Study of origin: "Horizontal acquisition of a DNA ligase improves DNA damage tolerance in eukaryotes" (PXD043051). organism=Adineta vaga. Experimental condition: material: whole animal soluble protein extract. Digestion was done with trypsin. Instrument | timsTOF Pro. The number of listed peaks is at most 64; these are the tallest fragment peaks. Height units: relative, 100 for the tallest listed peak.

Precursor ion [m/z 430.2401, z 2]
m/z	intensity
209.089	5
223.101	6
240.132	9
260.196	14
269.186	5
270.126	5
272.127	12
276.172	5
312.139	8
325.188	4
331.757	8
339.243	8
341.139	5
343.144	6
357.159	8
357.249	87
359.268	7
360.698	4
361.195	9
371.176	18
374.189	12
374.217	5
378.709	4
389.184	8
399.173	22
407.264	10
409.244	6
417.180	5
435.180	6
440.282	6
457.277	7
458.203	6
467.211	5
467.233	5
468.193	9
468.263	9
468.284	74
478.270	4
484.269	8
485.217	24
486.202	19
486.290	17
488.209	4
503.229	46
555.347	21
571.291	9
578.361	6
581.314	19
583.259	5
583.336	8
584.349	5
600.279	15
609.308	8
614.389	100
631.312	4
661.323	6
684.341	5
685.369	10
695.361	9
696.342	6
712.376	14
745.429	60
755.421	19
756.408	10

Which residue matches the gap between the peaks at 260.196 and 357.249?
Measured gap 97.053 versus residue mass 97.053: a match to proline (P).

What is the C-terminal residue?
K (lysine).

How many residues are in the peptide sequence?
The peptide has 7 residues.

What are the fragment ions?
260.196: y2 +LK; 357.249: y3 +P; 486.290: y4 +E; 614.389: y5 +K; 745.429: y6 +M; 374.189: b3 +NMK; 503.229: b4 +E; 600.279: b5 +P; 468.284: y4-H2O; 357.159: b3-NH3; 485.217: b4-H2O; 486.202: b4-NH3; 583.259: b5-NH3; 695.361: b6-H2O; 696.342: b6-NH3; 371.176: internal-MKE-H2O; 389.184: internal-MKE

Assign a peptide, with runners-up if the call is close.
NMKEPLK - 0.98

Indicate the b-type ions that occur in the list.
b3, b4 and b5.